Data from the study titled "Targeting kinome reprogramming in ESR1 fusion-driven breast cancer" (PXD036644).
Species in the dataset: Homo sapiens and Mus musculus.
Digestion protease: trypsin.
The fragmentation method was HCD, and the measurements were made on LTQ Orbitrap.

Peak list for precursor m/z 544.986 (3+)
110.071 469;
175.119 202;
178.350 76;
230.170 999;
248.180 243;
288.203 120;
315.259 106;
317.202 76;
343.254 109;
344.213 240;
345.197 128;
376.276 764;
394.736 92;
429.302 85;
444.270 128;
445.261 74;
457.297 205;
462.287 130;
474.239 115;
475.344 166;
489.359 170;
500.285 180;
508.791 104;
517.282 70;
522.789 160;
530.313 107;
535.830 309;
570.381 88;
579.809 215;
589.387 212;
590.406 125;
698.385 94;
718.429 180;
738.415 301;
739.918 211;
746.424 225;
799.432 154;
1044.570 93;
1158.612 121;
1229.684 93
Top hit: (+229.16)-MRPTTVENVK(+229.16) 0.90
Modifications: a TMT 6/10/11-plex tag on the N-terminus and a TMT 6/10/11-plex tag on K10
Formula: C65[13C]8H127N17[15N]2O20S
Theoretical neutral mass: 1631.9435 Da
Explained intensity: 43%
Bonds covered: 4 of 9
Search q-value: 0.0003
Peak identities:
110.071 469 "?";
175.119 202 "?";
178.350 76 "?";
230.170 999 "cleaved tag";
248.180 243 "?";
288.203 120 "?";
315.259 106 "?";
317.202 76 "?";
343.254 109 "?";
344.213 240 "?";
345.197 128 "?";
376.276 764 "y1+";
394.736 92 "?";
429.302 85 "?";
444.270 128 "?";
445.261 74 "?";
457.297 205 "?";
462.287 130 "?";
474.239 115 "?";
475.344 166 "y2+";
489.359 170 "?";
500.285 180 "b2-NH3+";
508.791 104 "?";
517.282 70 "?";
522.789 160 "b7++";
530.313 107 "?";
535.830 309 "?";
570.381 88 "?";
579.809 215 "b8++";
589.387 212 "y3+";
590.406 125 "?";
698.385 94 "b4-NH3+";
718.429 180 "y4+";
738.415 301 "?";
739.918 211 "?";
746.424 225 "?";
799.432 154 "b5-NH3+";
1044.570 93 "b7+";
1158.612 121 "b8+";
1229.684 93 "?"